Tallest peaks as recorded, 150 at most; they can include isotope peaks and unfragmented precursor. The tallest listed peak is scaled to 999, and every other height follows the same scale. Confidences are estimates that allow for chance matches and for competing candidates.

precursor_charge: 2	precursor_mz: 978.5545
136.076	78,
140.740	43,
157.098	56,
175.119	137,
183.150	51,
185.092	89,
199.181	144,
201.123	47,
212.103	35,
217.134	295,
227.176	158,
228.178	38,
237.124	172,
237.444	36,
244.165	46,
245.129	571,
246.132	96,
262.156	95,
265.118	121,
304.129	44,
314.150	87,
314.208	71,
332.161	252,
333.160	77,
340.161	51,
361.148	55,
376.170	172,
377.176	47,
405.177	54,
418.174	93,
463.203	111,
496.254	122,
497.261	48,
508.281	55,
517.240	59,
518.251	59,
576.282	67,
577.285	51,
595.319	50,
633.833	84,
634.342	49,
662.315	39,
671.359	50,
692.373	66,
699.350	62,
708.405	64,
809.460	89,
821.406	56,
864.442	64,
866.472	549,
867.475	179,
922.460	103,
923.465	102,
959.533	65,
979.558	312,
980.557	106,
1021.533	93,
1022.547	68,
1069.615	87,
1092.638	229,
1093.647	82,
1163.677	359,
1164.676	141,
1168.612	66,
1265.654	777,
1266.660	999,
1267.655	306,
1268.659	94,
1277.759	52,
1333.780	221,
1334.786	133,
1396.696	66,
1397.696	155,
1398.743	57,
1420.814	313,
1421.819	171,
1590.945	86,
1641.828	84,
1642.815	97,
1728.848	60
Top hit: TYTGLSGLALLGTIVSAYR 90%
Mods: none
Share of listed intensity explained: 32%
Backbone bonds with an ion: 11 of 18
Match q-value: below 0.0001
Protein match: E3 ubiquitin-protein ligase AMFR (Amfr, Q9R049)
Protein positions: 16-34
Measured neutral mass: 1955.094 Da
Stretches of unproven order: T1-Y2, T3-L5, G7-L8, S16-Y18
Explained peaks:
* 866.472 = y8
* 1163.677 = y11
* 1420.814 = y14
* 1092.638 = y10
* 1333.780 = y13
* 867.475 = y8 M+1
* 237.124 = a2
* 1421.819 = y14 M+1
* 1164.676 = y11 M+1
* 175.119 = y1
* 1334.786 = y13 M+1
* 496.254 = y4
* 265.118 = b2
* 809.460 = y7
* 1093.647 = y10 M+1
* 136.076 = imm(Y)
* 864.442 = b9
* 708.405 = y6
* 405.177 = b4-H2O
* 595.319 = y5
* 497.261 = y4 M+1
* 662.315 = b7-H2O
Likely co-fragmented peptide: LLSPFMPFVTEELFQR, 2+, precursor 977.52. Ions: b2 227.176, b3 314.208, y5 692.373, y7 922.460, y8 1021.533, y10 1265.654, y11 1396.696

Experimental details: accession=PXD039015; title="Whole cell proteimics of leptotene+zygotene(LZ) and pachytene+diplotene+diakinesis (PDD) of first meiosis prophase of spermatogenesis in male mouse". Sample species: Mus musculus. For digestion, trypsin was used. MS2 spectra: HCD, acquired on Q Exactive Plus.